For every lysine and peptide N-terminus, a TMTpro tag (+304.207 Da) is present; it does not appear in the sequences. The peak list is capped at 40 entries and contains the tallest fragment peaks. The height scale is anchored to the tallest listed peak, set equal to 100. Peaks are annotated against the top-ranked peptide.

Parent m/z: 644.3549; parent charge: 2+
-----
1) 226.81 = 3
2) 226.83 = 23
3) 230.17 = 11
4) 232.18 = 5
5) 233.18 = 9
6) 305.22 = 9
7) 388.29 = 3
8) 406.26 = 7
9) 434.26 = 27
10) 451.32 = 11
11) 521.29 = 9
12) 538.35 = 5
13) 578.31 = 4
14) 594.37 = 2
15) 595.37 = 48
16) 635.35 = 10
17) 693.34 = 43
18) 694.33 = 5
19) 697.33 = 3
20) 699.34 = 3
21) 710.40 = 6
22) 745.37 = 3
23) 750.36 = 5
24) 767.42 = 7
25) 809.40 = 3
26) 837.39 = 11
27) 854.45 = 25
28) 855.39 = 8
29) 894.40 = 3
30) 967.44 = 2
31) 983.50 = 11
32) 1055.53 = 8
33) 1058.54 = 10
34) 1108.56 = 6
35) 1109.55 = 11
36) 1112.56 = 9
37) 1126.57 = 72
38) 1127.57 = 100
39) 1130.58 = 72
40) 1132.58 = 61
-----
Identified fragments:
451.32: y1
538.35: y2
595.37: y3
710.40: y4
767.42: y5
854.45: y6
434.26: b1
521.29: b2
578.31: b3
693.34: b4
750.36: b5
837.39: b6
406.26: a1
809.40: a6
635.35: prec-H2O(2+)
305.22: tag ion
Best hit: ESGDGSK
Conf.: 0.99
Modifications: only the fixed ones | Explained intensity: 34% | Protein match: (2Fe-2S) ferredoxin domain-containing protein (Bd0550, Q6MQC5) | Position in protein: 48-54 | Neutral mass: 1286.695 Da | Residues whose order the peaks leave open: none

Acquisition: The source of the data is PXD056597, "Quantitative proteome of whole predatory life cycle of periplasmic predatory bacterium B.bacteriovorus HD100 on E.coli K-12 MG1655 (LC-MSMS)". The sample is from Bdellovibrio bacteriovorus HD100. Proteolytic enzyme: trypsin. Instrument of acquisition: Orbitrap Fusion Lumos.